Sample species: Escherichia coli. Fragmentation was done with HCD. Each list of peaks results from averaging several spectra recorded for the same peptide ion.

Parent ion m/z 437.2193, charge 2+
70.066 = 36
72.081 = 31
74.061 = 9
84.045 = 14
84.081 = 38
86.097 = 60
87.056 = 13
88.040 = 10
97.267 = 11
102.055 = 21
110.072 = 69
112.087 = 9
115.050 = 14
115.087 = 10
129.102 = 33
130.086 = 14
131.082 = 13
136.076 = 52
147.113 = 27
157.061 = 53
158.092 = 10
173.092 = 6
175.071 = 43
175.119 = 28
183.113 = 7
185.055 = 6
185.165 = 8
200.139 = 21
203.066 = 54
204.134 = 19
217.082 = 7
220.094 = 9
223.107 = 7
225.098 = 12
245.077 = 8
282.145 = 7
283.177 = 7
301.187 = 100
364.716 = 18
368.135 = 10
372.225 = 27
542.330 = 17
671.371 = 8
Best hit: SDEGLAPGK
Estimated probability: 99%
Modified residues: none
Formula: C36H60N10O15
Backbone bonds with an ion: 6 of 8
Order not fixed by the main ion series: S1-D2, G4-L5
Peaks accounted for: 70.066: imm P, 84.045: imm E-H2O, 84.081: imm K-NH3, 86.097: imm L/I, 88.040: imm D, 102.055: imm E, 129.102: y1-H2O, 130.086: y1-NH3, 147.113: y1, 175.071: a2, 185.055: b2-H2O, 203.066: b2, 204.134: y2, 217.082: int. DE-CO, 245.077: int. DE, 283.177: y3-H2O, 301.187: y3, 372.225: y4, 542.330: y6, 671.371: y7